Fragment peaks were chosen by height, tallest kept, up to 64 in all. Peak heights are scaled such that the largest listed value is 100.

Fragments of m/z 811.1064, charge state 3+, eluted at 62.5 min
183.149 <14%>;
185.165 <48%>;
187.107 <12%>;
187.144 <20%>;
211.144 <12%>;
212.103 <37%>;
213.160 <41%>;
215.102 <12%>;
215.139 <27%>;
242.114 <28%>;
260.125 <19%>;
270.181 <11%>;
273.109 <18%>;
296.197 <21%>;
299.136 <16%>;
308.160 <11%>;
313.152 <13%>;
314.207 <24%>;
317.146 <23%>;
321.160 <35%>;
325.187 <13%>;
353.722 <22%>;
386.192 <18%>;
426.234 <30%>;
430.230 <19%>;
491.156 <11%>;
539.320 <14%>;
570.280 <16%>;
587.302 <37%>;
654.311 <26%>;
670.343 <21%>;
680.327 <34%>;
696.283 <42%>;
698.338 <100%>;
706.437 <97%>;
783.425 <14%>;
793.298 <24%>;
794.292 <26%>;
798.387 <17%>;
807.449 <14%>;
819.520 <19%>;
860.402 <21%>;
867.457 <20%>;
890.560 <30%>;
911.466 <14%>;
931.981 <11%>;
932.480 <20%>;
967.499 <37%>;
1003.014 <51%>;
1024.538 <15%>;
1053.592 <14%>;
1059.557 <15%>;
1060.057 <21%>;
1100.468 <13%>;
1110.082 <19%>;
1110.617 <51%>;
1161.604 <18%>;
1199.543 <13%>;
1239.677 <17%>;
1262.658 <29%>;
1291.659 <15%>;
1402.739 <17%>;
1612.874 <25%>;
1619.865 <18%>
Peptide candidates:
1. VLTLAAENPFLTHLIC[+71.0371]TFQTK | 0.50
Observed mass: 2430.297 Da
Marked peaks: y6 at 798.387; y7 +I at 911.466; y9 +HL at 1161.604; y10 +T at 1262.658; y13 +PFL at 1619.865; y14^2+ +N at 867.457; y15^2+ +E at 931.981; y16^2+ +A at 967.499; y17^2+ +A at 1003.014; y18^2+ +L at 1059.557; y19^2+ +T at 1110.082; b2 +VL at 213.160; b3 +T at 314.207; b3-18 at 296.197; a2 at 185.165; y15^2+ iso1 at 932.480; y18^2+ iso1 at 1060.057

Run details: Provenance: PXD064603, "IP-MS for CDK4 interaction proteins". This one is from Homo sapiens. Sample details: strain: HEK-293T; material: cells; genotype: Flag-CDK4 overexpression; treatment: anti-Flag immunoprecipitation; time: 48 h after transfection; extract: Flag M2-agarose pull-down, SDS-PAGE. Peptides were produced with trypsin as the protease. The measurements used Orbitrap Fusion Lumos as the mass spectrometer and HCD for fragmentation.